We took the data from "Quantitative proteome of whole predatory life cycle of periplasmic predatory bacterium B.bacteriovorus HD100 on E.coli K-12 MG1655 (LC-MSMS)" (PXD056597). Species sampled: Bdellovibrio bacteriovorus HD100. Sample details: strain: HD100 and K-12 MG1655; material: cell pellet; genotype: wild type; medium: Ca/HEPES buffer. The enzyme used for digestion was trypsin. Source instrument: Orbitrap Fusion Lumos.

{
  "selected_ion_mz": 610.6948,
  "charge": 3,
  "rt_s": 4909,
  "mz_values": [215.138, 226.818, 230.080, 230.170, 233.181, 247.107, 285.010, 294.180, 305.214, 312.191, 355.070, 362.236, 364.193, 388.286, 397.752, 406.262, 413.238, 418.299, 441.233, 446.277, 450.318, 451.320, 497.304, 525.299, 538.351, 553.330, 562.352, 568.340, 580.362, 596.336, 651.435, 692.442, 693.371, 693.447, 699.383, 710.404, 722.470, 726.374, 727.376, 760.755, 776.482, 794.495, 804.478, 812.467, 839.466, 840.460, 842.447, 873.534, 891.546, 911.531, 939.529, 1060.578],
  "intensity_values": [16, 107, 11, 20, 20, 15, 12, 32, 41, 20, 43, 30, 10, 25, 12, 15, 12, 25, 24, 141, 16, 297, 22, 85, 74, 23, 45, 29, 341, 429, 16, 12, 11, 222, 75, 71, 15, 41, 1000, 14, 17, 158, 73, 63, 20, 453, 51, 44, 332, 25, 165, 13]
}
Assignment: [TMTpro]-GYAMIVPTLEK[TMTpro]
ID confidence: 0.99
Alternatives: nothing close
Elemental formula: C72[13C]14H142N14[15N]4O22S
Precursor mass error: +0.4 ppm
Matched intensity: 84%
Bond coverage: 10 of 10
Protein: D-amino acid dehydrogenase (dadA, Q6MQY0)
Position in protein: 275-285
Taxon: Bdellovibrio bacteriovorus
Measured neutral mass: 1829.063 Da
Order taken from the database: none
Identified fragments: 451.32 y1 +K[TMTpro] | 580.36 y2 +E | 693.45 y3 +L | 794.50 y4 +T | 397.75 y4++ | 891.55 y5 +P | 446.28 y5++ | 362.24 b1 +[TMTpro]-G | 525.30 b2 +Y | 596.34 b3 +A | 727.38 b4 +M | 840.46 b5 +I | 939.53 b6 +V | 562.35 y2-H2O | 776.48 y4-H2O | 873.53 y5-H2O | 497.30 a2 | 568.34 a3 | 699.38 a4 | 812.47 a5 | 911.53 a6 | 215.14 int(TL) | 294.18 int(PTL-H2O) | 312.19 int(PTL) | 441.23 int(PTLE) | 305.21 tag ion